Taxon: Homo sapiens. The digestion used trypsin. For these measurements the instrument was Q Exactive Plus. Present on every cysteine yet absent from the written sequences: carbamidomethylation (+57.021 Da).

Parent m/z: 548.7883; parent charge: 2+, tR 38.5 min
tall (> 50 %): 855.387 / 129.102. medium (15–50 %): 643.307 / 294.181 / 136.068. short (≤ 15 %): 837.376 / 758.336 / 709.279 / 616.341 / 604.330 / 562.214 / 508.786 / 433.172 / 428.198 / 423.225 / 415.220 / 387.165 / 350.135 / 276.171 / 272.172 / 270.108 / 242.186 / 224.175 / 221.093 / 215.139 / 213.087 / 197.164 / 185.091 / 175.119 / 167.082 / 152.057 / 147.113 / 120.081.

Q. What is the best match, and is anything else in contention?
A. KLPDGYEFK
P(correct): 0.99

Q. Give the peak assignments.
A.
m/z 147.113: y1
m/z 294.181: y2
m/z 423.225: y3
m/z 643.307: y5
m/z 758.336: y6
m/z 855.387: y7
m/z 428.198: y7^2
m/z 242.186: b2
m/z 129.102: y1-18
m/z 276.171: y2-18
m/z 837.376: y7-18
m/z 224.175: b2-18
m/z 185.091: int. PD-28
m/z 213.087: int. PD
m/z 221.093: int. GY
m/z 270.108: int. PDG
m/z 350.135: int. GYE
m/z 433.172: int. PDGY
m/z 562.214: int. PDGYE
m/z 709.279: int. PDGYEF
m/z 120.081: immonium F